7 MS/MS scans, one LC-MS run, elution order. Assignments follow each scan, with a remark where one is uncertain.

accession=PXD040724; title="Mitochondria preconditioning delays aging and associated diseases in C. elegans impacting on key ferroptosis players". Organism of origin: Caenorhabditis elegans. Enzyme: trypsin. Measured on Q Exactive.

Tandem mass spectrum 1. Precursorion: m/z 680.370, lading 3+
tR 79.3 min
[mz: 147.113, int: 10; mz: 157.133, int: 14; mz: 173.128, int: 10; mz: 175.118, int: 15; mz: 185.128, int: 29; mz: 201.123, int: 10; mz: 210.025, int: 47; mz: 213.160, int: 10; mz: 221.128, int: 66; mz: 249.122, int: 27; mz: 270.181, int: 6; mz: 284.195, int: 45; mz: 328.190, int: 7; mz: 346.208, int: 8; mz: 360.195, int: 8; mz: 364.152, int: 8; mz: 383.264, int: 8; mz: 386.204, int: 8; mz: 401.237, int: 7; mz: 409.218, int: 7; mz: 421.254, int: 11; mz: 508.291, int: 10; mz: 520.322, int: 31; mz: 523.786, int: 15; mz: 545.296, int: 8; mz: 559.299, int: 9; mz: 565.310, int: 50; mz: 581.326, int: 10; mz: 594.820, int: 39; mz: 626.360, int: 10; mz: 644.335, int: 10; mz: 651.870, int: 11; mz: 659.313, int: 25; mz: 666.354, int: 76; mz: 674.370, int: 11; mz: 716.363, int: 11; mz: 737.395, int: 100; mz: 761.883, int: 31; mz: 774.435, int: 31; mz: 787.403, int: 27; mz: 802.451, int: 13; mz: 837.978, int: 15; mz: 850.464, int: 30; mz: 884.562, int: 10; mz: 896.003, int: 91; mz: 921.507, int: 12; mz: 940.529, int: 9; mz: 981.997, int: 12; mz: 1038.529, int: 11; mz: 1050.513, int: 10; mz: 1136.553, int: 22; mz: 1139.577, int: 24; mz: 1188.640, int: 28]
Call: TFDKTRPTVAALATGVAYR via the M+1 peak
Probability: 99%
Explained intensity: 51%; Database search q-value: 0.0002; Source protein: Medium-chain specific acyl-CoA dehydrogenase, mitochondrial (acdh-7, Q22781); Protein positions: 263-281; Species: Caenorhabditis elegans; Residues the ladder does not order: T1-F2, K4-V9, A17-Y18
Interpreted peaks: 737.395 y7, 666.354 y6, 221.128 a2, 565.310 y5, 594.820 b11^2+, 850.464 y8, 185.128 AL internal, 1188.640 b11, 249.122 b2, 837.978 y16^2+, 523.786 b9^2+, 175.118 y1, 157.133 AL-CO internal, 921.507 y9, 674.370 prec-NH3^3+, 173.128 TV-CO internal, 201.123 TV internal, 508.291 y4, 559.299 b10^2+, 364.152 b3, 360.195 y7-H2O^2+, 409.218 y3

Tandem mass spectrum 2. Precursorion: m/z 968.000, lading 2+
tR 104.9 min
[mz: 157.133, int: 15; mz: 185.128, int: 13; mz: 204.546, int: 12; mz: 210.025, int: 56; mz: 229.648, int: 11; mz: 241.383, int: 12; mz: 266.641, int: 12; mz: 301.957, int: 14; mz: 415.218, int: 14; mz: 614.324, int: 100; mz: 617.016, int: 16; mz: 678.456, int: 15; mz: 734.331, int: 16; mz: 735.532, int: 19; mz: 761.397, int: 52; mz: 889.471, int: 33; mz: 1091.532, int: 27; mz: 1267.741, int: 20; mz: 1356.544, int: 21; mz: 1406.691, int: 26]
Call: ALETLDSISDKFPVENR via the M+1 peak
Probability: 90%
Explained intensity: 49%; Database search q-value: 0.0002; Source protein: T-complex protein 1 subunit epsilon (cct-5, P47209); Protein positions: 145-161; Species: Caenorhabditis elegans; Residues the ladder does not order: A1-L2, E3-T4, D6-I8, S9-K11, P13-R17
Interpreted peaks: 614.324 y5, 761.397 y6, 1091.532 y9, 1406.691 y12, 157.133 a2, 415.218 b4, 185.128 b2

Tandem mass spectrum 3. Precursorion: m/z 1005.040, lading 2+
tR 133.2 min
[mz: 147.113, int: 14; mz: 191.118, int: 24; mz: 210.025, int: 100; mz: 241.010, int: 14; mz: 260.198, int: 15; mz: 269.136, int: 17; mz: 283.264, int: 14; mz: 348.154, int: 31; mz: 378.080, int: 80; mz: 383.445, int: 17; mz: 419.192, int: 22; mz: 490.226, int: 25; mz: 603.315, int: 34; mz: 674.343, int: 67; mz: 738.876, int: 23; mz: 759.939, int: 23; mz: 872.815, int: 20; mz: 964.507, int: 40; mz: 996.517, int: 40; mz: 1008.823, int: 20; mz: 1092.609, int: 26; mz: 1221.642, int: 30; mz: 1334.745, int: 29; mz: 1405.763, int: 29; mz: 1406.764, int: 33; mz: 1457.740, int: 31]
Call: AFEAALALEKFNNESLLK via the M+1 peak
Probability: 99%
Explained intensity: 54%; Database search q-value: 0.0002; Source protein: Ferritin (ftn-2, Q9TYS3); Protein positions: 95-112; Species: Caenorhabditis elegans; Residues the ladder does not order: A1-E3, F11-L16
Interpreted peaks: 674.343 b7, 964.507 y8, 603.315 b6, 1406.764 y12 13C, 348.154 b3, 1221.642 y10, 1405.763 y12, 1334.745 y11, 1092.609 y9, 490.226 b5, 191.118 a2, 759.939 y13^2+, 419.192 b4, 260.198 y2, 147.113 y1

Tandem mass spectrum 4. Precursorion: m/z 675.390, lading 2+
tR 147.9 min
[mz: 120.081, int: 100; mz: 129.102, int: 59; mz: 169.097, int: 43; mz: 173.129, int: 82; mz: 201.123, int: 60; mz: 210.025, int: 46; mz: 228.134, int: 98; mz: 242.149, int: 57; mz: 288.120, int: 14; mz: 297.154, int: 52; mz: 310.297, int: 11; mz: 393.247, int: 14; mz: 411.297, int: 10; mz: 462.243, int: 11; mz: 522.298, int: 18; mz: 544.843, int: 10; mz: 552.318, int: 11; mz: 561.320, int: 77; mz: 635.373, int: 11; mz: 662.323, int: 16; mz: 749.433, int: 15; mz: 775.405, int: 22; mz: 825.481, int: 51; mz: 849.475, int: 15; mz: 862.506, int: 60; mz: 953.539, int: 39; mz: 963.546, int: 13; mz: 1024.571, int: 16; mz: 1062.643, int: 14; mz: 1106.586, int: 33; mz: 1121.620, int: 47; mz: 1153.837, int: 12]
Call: INPAQFATLFVK via the M+1 peak
Probability: 90%
Explained intensity: 50%; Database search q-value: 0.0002; Source protein: Signal recognition particle 14 kDa protein (CELE_F25G6.9, O16928); Protein positions: 593-604; Species: Caenorhabditis elegans; Residues the ladder does not order: I1-N2, F6-L9, F10-K12
Interpreted peaks: 120.081 immonium F, 228.134 b2, 561.320 y10^2+, 129.102 y1-H2O, 297.154 PAQ internal, 825.481 y7, 1121.620 y10, 953.539 y8, 1024.571 y9, 393.247 y3, 552.318 y10-H2O^2+

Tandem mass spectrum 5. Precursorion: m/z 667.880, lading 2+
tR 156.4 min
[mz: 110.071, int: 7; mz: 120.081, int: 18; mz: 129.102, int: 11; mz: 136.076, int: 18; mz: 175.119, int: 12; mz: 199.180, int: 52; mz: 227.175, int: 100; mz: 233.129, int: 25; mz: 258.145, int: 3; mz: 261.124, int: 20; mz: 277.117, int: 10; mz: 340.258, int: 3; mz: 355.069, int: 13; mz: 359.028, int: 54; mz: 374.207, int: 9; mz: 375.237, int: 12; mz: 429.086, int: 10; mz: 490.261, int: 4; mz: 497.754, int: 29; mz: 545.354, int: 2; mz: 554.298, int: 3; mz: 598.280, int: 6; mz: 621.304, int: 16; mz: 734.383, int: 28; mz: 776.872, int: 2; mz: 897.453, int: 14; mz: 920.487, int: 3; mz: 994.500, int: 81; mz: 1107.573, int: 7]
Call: LLIPYLMDSIR via the M+1 peak
Probability: 99%
Explained intensity: 76%; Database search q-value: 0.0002; Source protein: 3-hydroxyacyl-CoA dehydrogenase (hacd-1, O44608); Protein positions: 208-218; Species: Caenorhabditis elegans; Residues the ladder does not order: S9-I10
Interpreted peaks: 227.175 b2, 994.500 y8, 199.180 a2, 497.754 y8^2+, 734.383 y6, 233.129 PY-CO internal, 261.124 PY internal, 136.076 immonium Y, 621.304 y5, 897.453 y7, 375.237 y3, 175.119 y1, 374.207 IPY internal, 1107.573 y9, 490.261 y4, 554.298 y9^2+, 340.258 b3

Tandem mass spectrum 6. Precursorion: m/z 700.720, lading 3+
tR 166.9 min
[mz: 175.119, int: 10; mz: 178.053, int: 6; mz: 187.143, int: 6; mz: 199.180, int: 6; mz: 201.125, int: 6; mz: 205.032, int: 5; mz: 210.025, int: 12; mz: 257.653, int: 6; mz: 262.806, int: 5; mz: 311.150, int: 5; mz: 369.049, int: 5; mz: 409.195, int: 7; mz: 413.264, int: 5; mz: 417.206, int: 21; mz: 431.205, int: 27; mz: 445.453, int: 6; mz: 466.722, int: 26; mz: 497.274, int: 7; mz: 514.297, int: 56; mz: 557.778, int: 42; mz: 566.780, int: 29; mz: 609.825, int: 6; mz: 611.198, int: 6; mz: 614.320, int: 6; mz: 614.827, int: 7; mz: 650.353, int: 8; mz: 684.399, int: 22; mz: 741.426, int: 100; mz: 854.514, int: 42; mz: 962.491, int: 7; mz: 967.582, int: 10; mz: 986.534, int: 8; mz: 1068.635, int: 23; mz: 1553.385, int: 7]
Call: KFDFWHAVTLLGGIPLER via the M+1 peak
Probability: 99%
Explained intensity: 76%; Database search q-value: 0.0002; Source protein: Kinetochore-associated protein rod-1 (rod-1, Q20849); Protein positions: 1317-1334; Species: Caenorhabditis elegans; Residues the ladder does not order: K1-H6, G13-I14, P15-E17
Interpreted peaks: 741.426 y7, 514.297 y4, 557.778 b9-H2O^2+, 854.514 y8, 566.780 b9^2+, 431.205 b6^2+, 466.722 b7^2+, 1068.635 y10, 684.399 y6, 967.582 y9, 175.119 y1, 497.274 y4-NH3, 614.827 b10-H2O^2+ 13C, 201.125 VT internal, 257.653 y4^2+, 614.320 b10-H2O^2+

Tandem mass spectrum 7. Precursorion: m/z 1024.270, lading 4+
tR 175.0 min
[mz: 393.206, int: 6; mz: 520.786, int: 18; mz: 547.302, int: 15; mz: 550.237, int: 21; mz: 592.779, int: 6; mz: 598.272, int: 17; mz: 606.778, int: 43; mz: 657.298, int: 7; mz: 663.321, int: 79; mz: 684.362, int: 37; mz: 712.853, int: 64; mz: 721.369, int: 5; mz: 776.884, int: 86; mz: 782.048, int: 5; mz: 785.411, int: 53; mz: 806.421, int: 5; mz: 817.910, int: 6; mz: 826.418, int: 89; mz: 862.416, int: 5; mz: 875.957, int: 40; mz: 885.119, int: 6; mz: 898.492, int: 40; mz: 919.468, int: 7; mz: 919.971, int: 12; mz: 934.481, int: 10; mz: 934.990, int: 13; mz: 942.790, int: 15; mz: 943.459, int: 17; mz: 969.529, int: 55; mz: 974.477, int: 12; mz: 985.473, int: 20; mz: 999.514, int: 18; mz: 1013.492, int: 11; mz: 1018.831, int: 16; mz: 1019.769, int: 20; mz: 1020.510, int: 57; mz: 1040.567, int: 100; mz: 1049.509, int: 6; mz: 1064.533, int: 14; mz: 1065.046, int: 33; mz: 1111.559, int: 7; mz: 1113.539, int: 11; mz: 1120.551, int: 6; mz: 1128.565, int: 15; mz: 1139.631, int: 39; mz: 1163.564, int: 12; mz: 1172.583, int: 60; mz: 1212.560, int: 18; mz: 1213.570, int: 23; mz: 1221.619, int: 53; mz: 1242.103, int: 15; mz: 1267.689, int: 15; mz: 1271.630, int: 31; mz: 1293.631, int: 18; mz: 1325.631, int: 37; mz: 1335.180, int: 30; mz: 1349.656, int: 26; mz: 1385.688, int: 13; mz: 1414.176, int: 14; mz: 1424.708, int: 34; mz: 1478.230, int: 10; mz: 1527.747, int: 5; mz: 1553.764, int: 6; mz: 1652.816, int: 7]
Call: MMHTRPEESLLVQVVSQMEKETNQQVAALTHQMIR via the M+1 peak
Probability: 70%
Close rivals: MMHTRPEESLLVQVVSQMEKETNQ[Deamidated]QVAALTHQMIR (15%); other (15%)
Interpreted peaks for the first candidate: 1040.567 y9, 826.418 b14^2+, 776.884 b13^2+, 663.321 b11^2+, 712.853 b12^2+, 969.529 y8, 1221.619 y21^2+, 785.411 y6, 606.778 b10^2+, 898.492 y7, 875.957 b15^2+, 1139.631 y10, 684.362 y5, 1325.631 b11, 1424.708 b12, 1335.180 y23^2+, 1349.656 b23^2+, 1213.570 b10 13C, 550.237 b9^2+, 985.473 b25^3+, 1019.769 prec-NH3^4+, 520.786 y9^2+, 1212.560 b10, 598.272 b10-NH3^2+, 942.790 b24^3+, 547.302 y4, 1242.103 b21^2+, 1128.565 y19^2+, 1267.689 y11, 1064.533 y18^2+, 919.971 b16^2+ 13C, 1163.564 y20-NH3^2+, 1113.539 b19^2+, 657.298 b5, 919.468 b16^2+, 393.206 y6^2+, 817.910 b14-NH3^2+, 1553.764 b27-H2O^2+